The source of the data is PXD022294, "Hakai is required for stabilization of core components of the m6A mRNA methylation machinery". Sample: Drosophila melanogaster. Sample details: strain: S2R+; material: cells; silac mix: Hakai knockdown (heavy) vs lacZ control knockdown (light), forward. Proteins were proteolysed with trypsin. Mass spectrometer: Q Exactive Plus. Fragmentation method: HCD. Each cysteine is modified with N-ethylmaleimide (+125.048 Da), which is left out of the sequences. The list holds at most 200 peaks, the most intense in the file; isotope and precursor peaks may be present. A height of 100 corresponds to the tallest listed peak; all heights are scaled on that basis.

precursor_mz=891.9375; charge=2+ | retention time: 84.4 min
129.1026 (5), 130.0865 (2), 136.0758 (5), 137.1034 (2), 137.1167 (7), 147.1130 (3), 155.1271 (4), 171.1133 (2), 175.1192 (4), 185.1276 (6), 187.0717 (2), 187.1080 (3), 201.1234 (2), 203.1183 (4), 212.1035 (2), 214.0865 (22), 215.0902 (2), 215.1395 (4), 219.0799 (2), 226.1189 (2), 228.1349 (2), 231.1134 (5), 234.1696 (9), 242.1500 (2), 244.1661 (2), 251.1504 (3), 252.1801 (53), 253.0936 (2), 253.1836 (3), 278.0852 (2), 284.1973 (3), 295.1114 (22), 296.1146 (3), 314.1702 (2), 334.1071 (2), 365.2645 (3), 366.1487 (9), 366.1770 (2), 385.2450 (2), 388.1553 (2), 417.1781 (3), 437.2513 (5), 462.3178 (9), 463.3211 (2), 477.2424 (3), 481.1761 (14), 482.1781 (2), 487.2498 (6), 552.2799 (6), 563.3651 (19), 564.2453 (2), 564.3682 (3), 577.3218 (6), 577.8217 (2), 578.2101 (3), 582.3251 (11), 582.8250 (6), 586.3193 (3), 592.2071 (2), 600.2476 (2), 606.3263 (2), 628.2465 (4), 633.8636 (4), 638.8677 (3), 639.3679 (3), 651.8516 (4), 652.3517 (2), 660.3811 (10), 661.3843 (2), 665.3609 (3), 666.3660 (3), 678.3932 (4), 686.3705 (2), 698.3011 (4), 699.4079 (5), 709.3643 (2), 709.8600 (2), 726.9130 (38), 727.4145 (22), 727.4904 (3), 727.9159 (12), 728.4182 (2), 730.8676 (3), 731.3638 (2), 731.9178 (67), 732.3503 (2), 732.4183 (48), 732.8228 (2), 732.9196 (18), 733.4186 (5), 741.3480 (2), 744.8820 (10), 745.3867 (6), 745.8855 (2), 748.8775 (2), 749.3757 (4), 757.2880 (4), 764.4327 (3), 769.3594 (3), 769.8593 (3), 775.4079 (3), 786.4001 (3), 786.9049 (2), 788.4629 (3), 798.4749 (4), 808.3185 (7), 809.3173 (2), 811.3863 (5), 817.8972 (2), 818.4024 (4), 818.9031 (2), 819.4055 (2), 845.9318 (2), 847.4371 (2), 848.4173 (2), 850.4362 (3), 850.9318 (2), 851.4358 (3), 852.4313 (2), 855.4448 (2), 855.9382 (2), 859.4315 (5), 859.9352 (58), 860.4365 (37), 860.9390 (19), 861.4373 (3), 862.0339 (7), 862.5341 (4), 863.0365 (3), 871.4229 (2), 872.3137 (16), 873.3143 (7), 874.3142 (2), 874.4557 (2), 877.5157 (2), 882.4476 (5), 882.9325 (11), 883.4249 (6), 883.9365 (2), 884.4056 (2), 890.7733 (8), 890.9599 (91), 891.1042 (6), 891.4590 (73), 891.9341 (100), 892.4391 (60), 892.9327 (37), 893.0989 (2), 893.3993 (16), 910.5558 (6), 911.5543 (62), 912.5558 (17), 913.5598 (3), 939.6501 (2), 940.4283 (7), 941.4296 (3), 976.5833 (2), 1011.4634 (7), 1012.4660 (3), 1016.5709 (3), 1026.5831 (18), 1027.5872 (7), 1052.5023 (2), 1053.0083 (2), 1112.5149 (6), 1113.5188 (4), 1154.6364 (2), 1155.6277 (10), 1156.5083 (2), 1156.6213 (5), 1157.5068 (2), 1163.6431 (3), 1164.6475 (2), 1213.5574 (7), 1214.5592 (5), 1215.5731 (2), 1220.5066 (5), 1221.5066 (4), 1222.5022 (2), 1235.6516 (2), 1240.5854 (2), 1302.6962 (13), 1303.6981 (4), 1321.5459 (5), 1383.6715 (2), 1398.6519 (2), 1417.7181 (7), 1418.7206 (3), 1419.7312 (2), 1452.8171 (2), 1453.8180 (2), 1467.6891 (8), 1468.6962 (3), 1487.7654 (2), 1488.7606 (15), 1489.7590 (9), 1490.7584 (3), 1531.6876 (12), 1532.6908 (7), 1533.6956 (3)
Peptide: FM(+15.99)ADFEDPK(+8.01)DTPLPK(+8.01), high
Mods: oxidation on M2, a heavy SILAC label on K9 and a heavy SILAC label on K15
Calculated monoisotopic mass: 1781.8517 Da
Error: +4.9 ppm
Cleavages seen: 13 of 14
Species: Drosophila melanogaster
Explained peaks: 155.1271 = y1+ +K(+8.01), 252.1801 = y2+ +P, 365.2645 = y3+ +L, 462.3178 = y4+ +P, 563.3651 = y5+ +T, 678.3932 = y6+ +D, 911.5543 = y8+ +PK(+8.01), 1026.5831 = y9+ +D, 1155.6277 = y10+ +E, 1302.6962 = y11+ +F, 651.8516 = y11++, 1417.7181 = y12+ +D, 709.3643 = y12++, 1488.7606 = y13+ +A, 744.8820 = y13++, 818.4024 = y14++ +M(+15.99), 295.1114 = b2+ +FM(+15.99), 366.1487 = b3+ +A, 481.1761 = b4+ +D, 628.2465 = b5+ +F, 757.2880 = b6+ +E, 872.3137 = b7+ +D, 1220.5066 = b10+ +PK(+8.01)D, 1321.5459 = b11+ +T, 1531.6876 = b13+ +PL, 137.1167 = y1-H2O+, 234.1696 = y2-H2O+, 660.3811 = y6-H2O+, 786.4001 = y14-CH4SO++, 231.1134 = b2-CH4SO+, 417.1781 = b4-CH4SO+, 564.2453 = b5-CH4SO+, 808.3185 = b7-CH4SO+, 1156.5083 = b10-CH4SO+, 1467.6891 = b13-CH4SO+, 600.2476 = a5+, 859.9352 = precursor-CH4SO++, 882.9325 = precursor-H2O++, 891.9341 = precursor++, 187.0717 = internal-AD, 219.0799 = internal-M(+15.99)A, 334.1071 = internal-M(+15.99)AD, 253.1836 = y2+ 13C, 296.1146 = b2+ 13C, 463.3211 = y4+ 13C, 482.1781 = b4+ 13C, 564.3682 = y5+ 13C, 652.3517 = y11++ 13C, 661.3843 = y6-H2O+ 13C, 709.8600 = y12++ 13C, 745.3867 = y13++ 13C, 745.8855 = y13++ 13C2, 786.9049 = y14-CH4SO++ 13C, 809.3173 = b7-CH4SO+ 13C, 818.9031 = y14++ 13C, 819.4055 = y14++ 13C2, 860.4365 = precursor-CH4SO++ 13C, 860.9390 = precursor-CH4SO++ 13C2, 861.4373 = precursor-CH4SO++ 13C3, 873.3143 = b7+ 13C, 874.3142 = b7+ 13C2, 892.4391 = precursor++ 13C, 892.9327 = precursor++ 13C2, 912.5558 = y8+ 13C, 913.5598 = y8+ 13C2, 1027.5872 = y9+ 13C, 1156.6213 = y10+ 13C, 1157.5068 = b10-CH4SO+ 13C, 1221.5066 = b10+ 13C, 1222.5022 = b10+ 13C2, 1303.6981 = y11+ 13C, 1418.7206 = y12+ 13C, 1419.7312 = y12+ 13C2, 1468.6962 = b13-CH4SO+ 13C, 1489.7590 = y13+ 13C, 1490.7584 = y13+ 13C2, 1532.6908 = b13+ 13C, 1533.6956 = b13+ 13C2